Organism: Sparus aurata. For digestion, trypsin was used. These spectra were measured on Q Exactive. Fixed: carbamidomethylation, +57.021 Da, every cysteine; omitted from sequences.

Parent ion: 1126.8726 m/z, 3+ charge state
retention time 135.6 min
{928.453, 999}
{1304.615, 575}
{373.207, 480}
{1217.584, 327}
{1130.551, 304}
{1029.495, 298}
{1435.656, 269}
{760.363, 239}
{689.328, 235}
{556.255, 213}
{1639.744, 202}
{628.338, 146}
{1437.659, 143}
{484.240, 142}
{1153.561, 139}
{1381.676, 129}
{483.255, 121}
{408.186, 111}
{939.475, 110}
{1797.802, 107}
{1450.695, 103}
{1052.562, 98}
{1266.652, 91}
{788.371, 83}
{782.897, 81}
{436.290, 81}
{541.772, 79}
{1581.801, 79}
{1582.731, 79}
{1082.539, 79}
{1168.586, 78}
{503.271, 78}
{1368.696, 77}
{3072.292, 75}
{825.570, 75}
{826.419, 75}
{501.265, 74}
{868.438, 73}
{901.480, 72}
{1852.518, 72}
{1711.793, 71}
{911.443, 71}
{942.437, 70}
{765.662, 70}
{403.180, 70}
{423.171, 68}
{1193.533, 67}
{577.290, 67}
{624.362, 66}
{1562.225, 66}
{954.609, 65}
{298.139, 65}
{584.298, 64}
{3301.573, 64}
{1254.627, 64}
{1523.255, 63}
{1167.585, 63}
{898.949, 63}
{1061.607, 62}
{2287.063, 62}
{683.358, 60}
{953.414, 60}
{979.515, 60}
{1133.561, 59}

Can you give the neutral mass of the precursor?
Neutral mass = 3 × (m/z − 1.00728) = 3377.596 Da.

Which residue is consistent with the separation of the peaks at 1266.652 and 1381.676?
With a residue mass of 115.027, aspartate (D) matches the gap of 115.024.

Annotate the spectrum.
373.207 = y3, 501.265 = y4, 689.328 = y6, 760.363 = y7, 928.453 = y9, 1029.495 = y10, 1130.551 = y11, 1217.584 = y12, 1304.615 = y13, 1435.656 = y14, 1582.731 = y15, 1639.744 = y16, 1797.802 = y18, 1082.539 = b10, 541.772 = b10++, 1153.561 = b11, 577.290 = b11++, 1266.652 = b12, 1381.676 = b13, 1581.801 = b15, 898.949 = b18++, 483.255 = y4-H2O, 484.240 = y4-NH3, 1450.695 = b14-H2O, 782.897 = b15-NH3++, 403.180 = internal DSLS, 423.171 = internal GFMS, 436.290 = internal PKPL, 556.255 = internal PAAGMQ

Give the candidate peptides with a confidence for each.
DVPKPLSTDEALDSLSAGFMSSTTPAAGMQPEK (very high, 99%)

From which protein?
Calpastatin (cast, A0A671UB59), residues 288 to 320.